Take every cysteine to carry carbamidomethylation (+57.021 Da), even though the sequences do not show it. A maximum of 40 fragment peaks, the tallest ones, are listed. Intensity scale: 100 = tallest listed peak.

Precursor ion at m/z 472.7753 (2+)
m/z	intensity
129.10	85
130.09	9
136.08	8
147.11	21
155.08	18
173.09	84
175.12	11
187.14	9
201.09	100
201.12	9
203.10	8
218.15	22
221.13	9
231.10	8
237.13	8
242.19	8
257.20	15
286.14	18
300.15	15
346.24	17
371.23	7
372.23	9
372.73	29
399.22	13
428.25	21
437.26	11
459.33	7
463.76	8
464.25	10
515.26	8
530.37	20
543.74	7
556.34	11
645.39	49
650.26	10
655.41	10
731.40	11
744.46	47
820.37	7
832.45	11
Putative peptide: AEVDAIKKA
Probability correct: 99%
Formula: C41H73N11O14
Precursor mass error: +2.3 ppm
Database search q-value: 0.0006
Measured neutral mass: 943.536 Da
Residues whose order the peaks leave open: none
Labelled peaks: b2 201.09; a2 173.09; y6 645.39; y7 744.46; y7^2+ 372.73; y2 218.15; b8^2+ 428.25; y5 530.37; int(VDA) 286.14; y3 346.24; int(KK) 257.20; b3 300.15; int(VDAI) 399.22; y8^2+ 437.26; y2-NH3 201.12; int(IK) 242.19; y4 459.33

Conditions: Protease used: trypsin. Fragmentation: HCD.